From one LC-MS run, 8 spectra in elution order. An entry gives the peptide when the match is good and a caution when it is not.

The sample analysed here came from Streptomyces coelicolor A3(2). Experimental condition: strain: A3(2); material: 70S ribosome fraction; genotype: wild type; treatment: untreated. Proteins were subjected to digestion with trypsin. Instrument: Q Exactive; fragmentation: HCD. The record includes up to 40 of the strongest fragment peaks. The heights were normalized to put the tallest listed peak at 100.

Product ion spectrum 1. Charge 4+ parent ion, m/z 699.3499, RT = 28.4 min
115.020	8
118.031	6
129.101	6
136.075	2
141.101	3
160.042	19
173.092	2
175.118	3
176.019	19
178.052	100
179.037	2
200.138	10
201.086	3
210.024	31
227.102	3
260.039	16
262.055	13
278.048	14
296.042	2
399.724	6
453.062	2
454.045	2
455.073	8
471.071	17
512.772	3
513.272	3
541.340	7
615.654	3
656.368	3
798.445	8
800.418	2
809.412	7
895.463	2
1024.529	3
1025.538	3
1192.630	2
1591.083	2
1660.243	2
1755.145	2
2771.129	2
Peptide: KATAAEATVETAEGAAEPAPEPAETKPR with an M+1 precursor
Chance of being right: 0.60
Alternatives: none found
Annotated peaks: 175.118 (y1), 798.445 (y7), 399.724 (y7^2), 1024.529 (y9), 512.772 (y9^2), 1192.630 (y11), 200.138 (b2), 513.272 (y9^2 13C), 1025.538 (y9 13C)

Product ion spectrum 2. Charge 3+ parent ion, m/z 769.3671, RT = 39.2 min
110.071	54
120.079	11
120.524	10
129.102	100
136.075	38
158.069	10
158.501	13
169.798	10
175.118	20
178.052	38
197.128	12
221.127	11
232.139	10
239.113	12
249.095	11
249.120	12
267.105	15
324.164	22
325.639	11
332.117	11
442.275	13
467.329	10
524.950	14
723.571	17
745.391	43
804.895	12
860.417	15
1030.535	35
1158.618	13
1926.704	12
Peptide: SVHEPM[+15.9949]ETGYKAVDAMTPIGR with an M+1 precursor
Chance of being right: 0.85
Alternatives: none found
Matched intensity: 51%
Bonds covered: 9 of 20
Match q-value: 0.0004
Protein match: ATP synthase subunit alpha (atpA, Q9K4D5)
Protein positions: 145-165
Annotated peaks: 175.118 (y1), 232.139 (y2), 442.275 (y4), 745.391 (y7), 860.417 (y8), 1030.535 (y10), 1158.618 (y11), 804.895 (y15^2), 324.164 (b3), 239.113 (HE-CO internal), 249.095 (HE-H2O internal), 267.105 (HE internal), 110.071 (immonium H), 136.075 (immonium Y)

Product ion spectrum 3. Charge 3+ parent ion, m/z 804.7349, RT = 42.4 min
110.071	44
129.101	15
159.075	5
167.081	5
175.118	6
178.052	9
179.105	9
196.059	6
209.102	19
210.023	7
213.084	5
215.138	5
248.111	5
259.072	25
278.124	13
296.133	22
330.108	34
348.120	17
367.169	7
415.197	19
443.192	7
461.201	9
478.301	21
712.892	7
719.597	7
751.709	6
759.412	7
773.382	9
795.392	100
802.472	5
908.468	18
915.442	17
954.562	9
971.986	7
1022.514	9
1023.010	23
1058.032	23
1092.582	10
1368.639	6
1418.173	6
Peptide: SAHATLGLDAARPDAVSAVEESSR with an M+2 precursor
Chance of being right: 0.90
Alternatives: none found
Matched intensity: 32%
Bonds covered: 6 of 23
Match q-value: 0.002
Protein match: DUF2252 domain-containing protein (SCO3841, Q9XA23)
Protein positions: 81-104
Annotated peaks: 175.118 (y1), 915.442 (y18^2), 971.986 (y19^2), 1022.514 (y20^2), 1058.032 (y21^2), 159.075 (b2), 296.133 (b3), 367.169 (b4), 461.201 (y4-NH3), 278.124 (b3-H2O), 110.071 (immonium H), 1023.010 (y20^2 13C)

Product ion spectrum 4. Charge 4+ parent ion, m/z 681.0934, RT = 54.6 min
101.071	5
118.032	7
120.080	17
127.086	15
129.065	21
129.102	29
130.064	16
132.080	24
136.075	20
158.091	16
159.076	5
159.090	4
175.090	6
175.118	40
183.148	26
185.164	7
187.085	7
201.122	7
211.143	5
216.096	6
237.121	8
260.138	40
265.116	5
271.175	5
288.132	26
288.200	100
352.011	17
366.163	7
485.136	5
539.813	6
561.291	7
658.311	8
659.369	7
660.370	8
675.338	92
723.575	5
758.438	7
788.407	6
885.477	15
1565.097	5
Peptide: TWTYTLKDNLKDANGNPINSADIR with an M+1 precursor
Chance of being right: 0.80
Alternatives: TWTYTLKDNLKDAN[+0.9840]GNPINSADIR, probability 0.05
The extra dalton could be deamidation or an isotope peak.
Protein match: BldKB, putative ABC transport system lipoprotein (bldKB, Q93IU2)
Protein positions: 138-161
Annotated peaks for the first candidate: 175.118 (y1), 288.200 (y2), 561.291 (y5), 675.338 (y6), 885.477 (y8), 288.132 (b2), 158.091 (y1-NH3), 271.175 (y2-NH3), 658.311 (y6-NH3), 260.138 (a2), 159.076 (SA internal), 183.148 (PI-CO internal), 211.143 (PI internal), 237.121 (TY-CO internal), 265.116 (TY internal), 366.163 (TYT internal), 136.075 (immonium Y), 159.090 (immonium W)

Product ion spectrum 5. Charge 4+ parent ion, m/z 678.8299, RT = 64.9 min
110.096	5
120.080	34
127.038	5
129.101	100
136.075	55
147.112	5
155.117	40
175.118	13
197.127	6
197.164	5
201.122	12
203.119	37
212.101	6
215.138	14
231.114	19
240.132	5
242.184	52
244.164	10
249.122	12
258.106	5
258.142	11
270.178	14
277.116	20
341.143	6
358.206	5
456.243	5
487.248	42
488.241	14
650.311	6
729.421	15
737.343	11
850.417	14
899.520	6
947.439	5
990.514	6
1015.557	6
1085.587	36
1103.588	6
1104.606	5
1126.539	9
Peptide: QAAGSAVAYLDDDTMVLSATSASKNPK with an M+1 precursor
Chance of being right: 0.55
Alternatives: Q[+0.9840]AAGSAVAYLDDDTMVLSATSASKNPK, probability 0.05
The extra dalton could be deamidation or an isotope peak.
Annotated peaks for the first candidate: 147.112 (y1), 244.164 (y2), 358.206 (y3), 990.514 (y10), 1103.588 (y11), 129.101 (y1-H2O), 487.248 (y10-NH3^2), 1085.587 (y11-H2O), 240.132 (SAV-H2O internal), 258.142 (SAV internal), 136.075 (immonium Y)

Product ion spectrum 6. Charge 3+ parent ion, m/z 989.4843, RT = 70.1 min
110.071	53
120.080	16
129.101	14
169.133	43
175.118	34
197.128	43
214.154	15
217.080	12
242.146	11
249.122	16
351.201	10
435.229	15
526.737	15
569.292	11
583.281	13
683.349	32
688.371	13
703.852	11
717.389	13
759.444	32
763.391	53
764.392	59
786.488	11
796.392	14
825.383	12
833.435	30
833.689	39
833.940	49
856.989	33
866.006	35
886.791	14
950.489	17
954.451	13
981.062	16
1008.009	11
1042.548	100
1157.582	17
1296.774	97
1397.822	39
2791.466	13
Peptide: EDAGVDATRHIIQGGAAFDPEVAEITGAR
Chance of being right: 0.90
Alternatives: none found
Matched intensity: 28%
Bonds covered: 8 of 28
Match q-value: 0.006
Protein match: ATP-dependent RNA helicase (SCO4096, Q9RKJ0)
Protein positions: 417-445
Annotated peaks: 175.118 (y1), 717.389 (y7), 1042.548 (y10), 1157.582 (y11), 526.737 (b10^2), 583.281 (b11^2), 703.852 (b13^2), 796.392 (b16^2), 954.451 (b19-NH3^2), 217.080 (a2), 110.071 (immonium H), 120.080 (immonium F)

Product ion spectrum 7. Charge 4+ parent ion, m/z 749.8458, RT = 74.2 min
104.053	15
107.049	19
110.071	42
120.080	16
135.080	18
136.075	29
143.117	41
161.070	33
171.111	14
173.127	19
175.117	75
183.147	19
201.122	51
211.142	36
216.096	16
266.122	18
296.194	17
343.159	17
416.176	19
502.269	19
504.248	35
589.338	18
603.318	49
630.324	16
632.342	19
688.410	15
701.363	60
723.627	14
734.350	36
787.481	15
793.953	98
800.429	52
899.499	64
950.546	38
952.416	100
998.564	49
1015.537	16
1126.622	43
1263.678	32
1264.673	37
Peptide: ATNEVAEAMNDNFPKTNPVSMMVNSGAR with an M+1 precursor
Chance of being right: 0.55
Alternatives: none found
Annotated peaks: 175.117 (y1), 504.248 (y5), 603.318 (y6), 734.350 (y7), 952.416 (y9), 416.176 (b4), 216.096 (SGA internal), 343.159 (NEV internal), 104.053 (immonium M), 120.080 (immonium F)

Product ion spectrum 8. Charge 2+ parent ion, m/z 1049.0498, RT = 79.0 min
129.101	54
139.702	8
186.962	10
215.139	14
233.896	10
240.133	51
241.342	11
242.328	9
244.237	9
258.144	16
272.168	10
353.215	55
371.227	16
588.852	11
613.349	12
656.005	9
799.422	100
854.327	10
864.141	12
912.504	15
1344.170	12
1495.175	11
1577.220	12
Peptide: [+57.0215]-VTIIESGDAELLPGELVER
Chance of being right: 0.40
Alternatives: none found
Annotated peaks: 799.422 (y7), 912.504 (y8), 258.144 (b2), 371.227 (b3), 613.349 (b5), 240.133 (b2-H2O), 353.215 (b3-H2O), 129.101 (a1)